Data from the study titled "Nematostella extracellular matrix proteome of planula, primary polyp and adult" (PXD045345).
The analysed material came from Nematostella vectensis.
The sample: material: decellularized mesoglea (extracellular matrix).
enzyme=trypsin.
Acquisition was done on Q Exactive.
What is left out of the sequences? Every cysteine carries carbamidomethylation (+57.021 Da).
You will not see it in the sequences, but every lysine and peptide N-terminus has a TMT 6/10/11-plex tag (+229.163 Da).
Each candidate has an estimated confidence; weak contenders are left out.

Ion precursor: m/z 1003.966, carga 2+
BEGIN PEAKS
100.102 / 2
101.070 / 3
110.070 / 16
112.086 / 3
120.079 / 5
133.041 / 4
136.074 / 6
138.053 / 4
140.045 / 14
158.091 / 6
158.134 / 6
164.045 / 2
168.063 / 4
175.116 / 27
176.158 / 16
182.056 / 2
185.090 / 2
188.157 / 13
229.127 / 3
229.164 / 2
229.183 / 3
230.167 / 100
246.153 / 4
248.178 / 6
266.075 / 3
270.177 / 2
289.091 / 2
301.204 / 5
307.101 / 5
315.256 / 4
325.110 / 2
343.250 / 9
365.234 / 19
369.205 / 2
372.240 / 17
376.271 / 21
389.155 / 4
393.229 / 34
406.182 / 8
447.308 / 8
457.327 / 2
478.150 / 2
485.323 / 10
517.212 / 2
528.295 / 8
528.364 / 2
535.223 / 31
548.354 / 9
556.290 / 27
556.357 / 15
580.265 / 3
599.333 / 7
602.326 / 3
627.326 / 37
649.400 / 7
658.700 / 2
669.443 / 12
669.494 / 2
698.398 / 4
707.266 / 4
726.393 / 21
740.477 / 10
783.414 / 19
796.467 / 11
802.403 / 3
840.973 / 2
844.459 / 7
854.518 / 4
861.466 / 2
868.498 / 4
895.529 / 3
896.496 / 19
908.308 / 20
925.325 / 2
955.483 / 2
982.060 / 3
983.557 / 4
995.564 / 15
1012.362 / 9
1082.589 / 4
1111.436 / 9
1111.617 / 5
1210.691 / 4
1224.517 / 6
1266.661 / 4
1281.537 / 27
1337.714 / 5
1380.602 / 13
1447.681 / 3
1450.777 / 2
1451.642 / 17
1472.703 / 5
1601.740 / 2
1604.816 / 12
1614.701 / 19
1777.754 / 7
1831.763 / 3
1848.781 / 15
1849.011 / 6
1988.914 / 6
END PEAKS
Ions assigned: y1 175.12 | y2 246.15 | y3 406.18 | y4 535.22 | y6 707.27 | y8 1012.36 | y9 1111.44 | y10 1224.52 | y11 1281.54 | y12 1380.60 | y13 1451.64 | y14 1614.70 | b1 393.23 | b2 556.29 | b3 627.33 | b4 726.39 | b5 783.41 | b6 896.50 | b7 995.56 | b8 1082.59 | b11 1472.70 | b12 1601.74 | y1-NH3 158.09 | y2-NH3 229.13 | y3-NH3 389.16 | y4-H2O 517.21 | y7-NH3 908.31 | a1 365.23 | a2 528.30 | a3 599.33 | a4 698.40 | a6 868.50 | internal-VGL 270.18 | internal-SW[+31.9898]GD 478.15 | imm(R-NH3) 112.09 | imm(C(cam)) 133.04 | imm(Y) 136.07 | intact tag 230.17
Best match: YYAVGLVSW[+31.9898]GDECAR
How sure: 0.90
Modifications: dioxidation on W9
Calculated mass: 2005.9407 Da
Intensity explained: 60%
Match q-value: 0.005
Protein match: Peptidase S1 domain-containing protein (NEMVEDRAFT_v1g111870, A7SB63)
Location: 201-215
Protein's organism: Nematostella vectensis
Stretches of unproven order: G10-D11